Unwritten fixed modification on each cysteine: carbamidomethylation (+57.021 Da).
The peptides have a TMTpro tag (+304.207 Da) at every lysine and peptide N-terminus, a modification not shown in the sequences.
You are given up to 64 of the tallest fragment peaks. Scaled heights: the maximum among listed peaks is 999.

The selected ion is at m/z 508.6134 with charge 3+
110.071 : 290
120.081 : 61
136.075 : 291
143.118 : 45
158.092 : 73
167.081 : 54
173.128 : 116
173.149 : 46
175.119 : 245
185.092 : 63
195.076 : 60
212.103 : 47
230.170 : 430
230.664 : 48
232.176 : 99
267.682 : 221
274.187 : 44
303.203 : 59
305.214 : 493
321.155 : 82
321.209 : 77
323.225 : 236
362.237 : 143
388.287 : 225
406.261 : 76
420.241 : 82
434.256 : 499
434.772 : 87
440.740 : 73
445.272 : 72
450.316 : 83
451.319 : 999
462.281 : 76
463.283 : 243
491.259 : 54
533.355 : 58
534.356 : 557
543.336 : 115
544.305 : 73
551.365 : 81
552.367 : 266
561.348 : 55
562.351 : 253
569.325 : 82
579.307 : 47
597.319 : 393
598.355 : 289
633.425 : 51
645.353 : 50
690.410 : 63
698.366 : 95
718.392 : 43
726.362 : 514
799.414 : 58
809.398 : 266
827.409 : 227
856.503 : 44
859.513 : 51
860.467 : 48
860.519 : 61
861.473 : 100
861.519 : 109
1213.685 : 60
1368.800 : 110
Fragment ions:
  136.075 Y immonium
  305.214 tag ion
  406.261 a1
  434.256 b1
  451.319 y1
  534.356 y2-CH4SO
  569.325 a2
  579.307 b2-H2O
  597.319 b2
  598.355 y2
  633.425 y3-CH4SO
  698.366 a3
  726.362 b3
  799.414 a4
  809.398 b4-H2O
  827.409 b4
Sequence: EYETVM[+15.9949]K
Confidence: secure, 99%
PTMs: oxidation on M6
Mass error: -1.0 ppm
Explained intensity: 49%
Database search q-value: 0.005
Protein: Cleavage stimulation factor subunit 3 (Cstf3, Q99LI7)
Residues: 222-228
Species: Mus musculus
Neutral mass: 1522.818 Da

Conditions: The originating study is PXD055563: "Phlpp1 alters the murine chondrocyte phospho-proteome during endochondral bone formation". Taxonomy: Mus musculus. Conditions of this sample: material: chondrocytes; extract: total protein (unenriched); fraction: 09. Digestion: trypsin. The data come from Orbitrap Fusion Lumos.